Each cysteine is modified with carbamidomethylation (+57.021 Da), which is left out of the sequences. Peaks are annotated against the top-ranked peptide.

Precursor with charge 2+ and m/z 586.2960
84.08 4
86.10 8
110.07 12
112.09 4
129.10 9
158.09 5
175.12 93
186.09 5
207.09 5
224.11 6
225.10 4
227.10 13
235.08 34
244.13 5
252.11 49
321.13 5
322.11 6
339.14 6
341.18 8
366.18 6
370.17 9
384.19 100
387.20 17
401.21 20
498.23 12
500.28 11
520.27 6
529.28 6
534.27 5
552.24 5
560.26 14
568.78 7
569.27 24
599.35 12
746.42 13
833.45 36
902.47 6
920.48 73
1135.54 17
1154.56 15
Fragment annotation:
175.12 → y1
387.20 → y3
500.28 → y4
599.35 → y5
746.42 → y6
833.45 → y7
920.48 → y8
529.28 → y9(2+)
252.11 → b2
339.14 → b3
158.09 → y1-NH3
370.17 → y3-NH3
902.47 → y8-H2O
520.27 → y9-H2O(2+)
235.08 → b2-NH3
321.13 → b3-H2O
322.11 → b3-NH3
224.11 → a2
207.09 → internal-HS-H2O
225.10 → internal-HS
86.10 → immonium L/I
110.07 → immonium H
112.09 → immonium R-NH3
Interpretation: NHSSFVLPDR
Estimated confidence: 99%
Elemental formula: C51H78N16O16
Precursor error: -0.6 ppm
Matched intensity: 61%
Cleavages seen: 8 of 9
Taxon: Sordaria macrospora
Measured neutral mass: 1170.577 Da
Residues whose order the peaks leave open: P8-D9

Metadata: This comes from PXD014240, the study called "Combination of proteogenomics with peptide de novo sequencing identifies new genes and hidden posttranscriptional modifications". The sample was prepared from Sordaria macrospora. The digesting enzyme was trypsin.